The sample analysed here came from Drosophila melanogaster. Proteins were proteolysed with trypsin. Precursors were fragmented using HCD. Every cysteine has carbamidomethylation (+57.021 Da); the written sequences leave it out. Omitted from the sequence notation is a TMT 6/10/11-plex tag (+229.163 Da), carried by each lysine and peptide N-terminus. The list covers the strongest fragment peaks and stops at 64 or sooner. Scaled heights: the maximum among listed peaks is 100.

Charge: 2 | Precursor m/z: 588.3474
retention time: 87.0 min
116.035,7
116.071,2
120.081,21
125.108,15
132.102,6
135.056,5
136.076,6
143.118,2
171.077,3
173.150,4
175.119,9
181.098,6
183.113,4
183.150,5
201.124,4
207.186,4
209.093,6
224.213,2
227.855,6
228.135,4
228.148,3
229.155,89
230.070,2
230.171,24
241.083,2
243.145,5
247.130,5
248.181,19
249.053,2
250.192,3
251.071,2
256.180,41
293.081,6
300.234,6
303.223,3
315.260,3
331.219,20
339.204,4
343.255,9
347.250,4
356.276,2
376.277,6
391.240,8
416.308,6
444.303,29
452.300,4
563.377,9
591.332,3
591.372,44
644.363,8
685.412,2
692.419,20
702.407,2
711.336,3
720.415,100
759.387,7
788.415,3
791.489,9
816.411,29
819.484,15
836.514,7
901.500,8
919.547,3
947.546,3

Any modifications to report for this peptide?
No, none to report.

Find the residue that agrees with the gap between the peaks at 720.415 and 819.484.
A difference of 99.069 is observed; it matches valine (V), residue mass 99.068.

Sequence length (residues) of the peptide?
Residues: 8.

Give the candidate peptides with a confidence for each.
TLFEVQPL
Estimated confidence: near certain, 99%

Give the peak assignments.
immonium F 120.081, y1 132.102, internal VQ 228.135, y2 229.155, tag ion 230.171, a1 303.223, b1 331.219, y3-18 339.204, a2 416.308, b2 444.303, a3 563.377, b3 591.372, a4 692.419, b4-18 702.407, b4 720.415, a5 791.489, b5 819.484, a6 919.547, b6 947.546

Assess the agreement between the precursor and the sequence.
A theoretical m/z of 588.3473 puts the error at +0.2 ppm.

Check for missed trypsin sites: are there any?
The peptide contains none.

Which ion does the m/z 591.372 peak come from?
The ion at m/z 591.372 is b3, corresponding to the first 3 residues (TLF), charge 1+.